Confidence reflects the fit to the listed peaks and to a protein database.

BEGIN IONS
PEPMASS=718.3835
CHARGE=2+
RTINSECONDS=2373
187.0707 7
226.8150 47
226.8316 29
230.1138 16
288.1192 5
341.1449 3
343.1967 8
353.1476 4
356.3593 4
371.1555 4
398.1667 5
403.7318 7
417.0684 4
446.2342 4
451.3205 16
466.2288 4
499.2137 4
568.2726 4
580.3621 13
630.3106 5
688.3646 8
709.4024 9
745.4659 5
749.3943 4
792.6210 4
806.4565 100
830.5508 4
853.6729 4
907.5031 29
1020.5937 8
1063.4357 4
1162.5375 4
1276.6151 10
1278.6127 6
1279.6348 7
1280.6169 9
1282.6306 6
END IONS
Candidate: GETQLTPEEK(tmtpro)
How sure: near certain
Mods: a TMTpro tag on K10; Chemical formula: C55[13C]7H103N13[15N]2O23; Theoretical neutral mass: 1434.7527 Da; Precursor mass error: -0.2 ppm; Matched intensity: 53%
Peak labels:
451.3205	y1
580.3621	y2
709.4024	y3
806.4565	y4
907.5031	y5
1020.5937	y6
187.0707	b2
288.1192	b3
630.3106	b6
398.1667	b4-H2O
230.1138	int TQ
343.1967	int TQL

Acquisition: Enzymatic digestion was performed using trypsin. MS instrument: Orbitrap Fusion Lumos.